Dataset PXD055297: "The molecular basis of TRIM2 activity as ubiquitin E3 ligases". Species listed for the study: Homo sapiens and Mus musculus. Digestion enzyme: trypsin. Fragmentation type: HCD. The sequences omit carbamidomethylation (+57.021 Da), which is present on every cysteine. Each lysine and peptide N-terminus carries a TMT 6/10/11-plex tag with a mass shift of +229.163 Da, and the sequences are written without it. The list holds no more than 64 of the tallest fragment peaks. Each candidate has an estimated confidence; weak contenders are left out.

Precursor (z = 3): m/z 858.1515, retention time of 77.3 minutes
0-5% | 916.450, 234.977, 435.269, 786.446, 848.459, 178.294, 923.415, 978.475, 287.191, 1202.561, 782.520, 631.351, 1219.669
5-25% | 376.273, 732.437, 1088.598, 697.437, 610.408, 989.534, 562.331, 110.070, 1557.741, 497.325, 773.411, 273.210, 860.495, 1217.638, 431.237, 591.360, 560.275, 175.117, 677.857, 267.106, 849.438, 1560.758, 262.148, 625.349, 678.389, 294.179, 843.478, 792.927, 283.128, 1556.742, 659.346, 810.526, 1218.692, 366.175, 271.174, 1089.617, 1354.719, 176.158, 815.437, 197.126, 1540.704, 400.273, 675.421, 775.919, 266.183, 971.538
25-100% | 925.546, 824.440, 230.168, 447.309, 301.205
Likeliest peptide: APVLSIDPPVHEVEQGIDAK (prob. 99%)
Modified residues: only the fixed ones | Formula: C110[13C]8H192N26[15N]2O35 | Theoretical neutral mass: 2571.4314 Da | Precursor mass error: +0.5 ppm | Explained intensity: 76% | Neutral mass: 2571.433 Da
Fragment ions:
- 110.070: immonium H
- 197.126: internal-PV
- 230.168: tag ion
- 267.106: internal-HE
- 273.210: a(1)
- 294.179: internal-PPV
- 301.205: b(1)
- 366.175: internal-VHE
- 376.273: y(1)
- 431.237: internal-PPVH
- 447.309: y(2)
- 497.325: b(3)
- 560.275: internal-PPVHE
- 562.331: y(3)
- 610.408: b(4)
- 625.349: internal-PVLSID
- 659.346: internal-PPVHEV
- 675.421: y(4)
- 677.857: y(10)^2+
- 678.389: b(11)^2+
- 697.437: b(5)
- 732.437: y(5)
- 775.919: y(12)^2+
- 810.526: b(6)
- 815.437: y(13)-H2O^2+
- 824.440: y(13)^2+
- 843.478: y(6)-NH3
- 860.495: y(6)
- 925.546: b(7)
- 971.538: y(7)-H2O
- 989.534: y(7)
- 1088.598: y(8)
- 1217.638: y(9)
- 1354.719: y(10)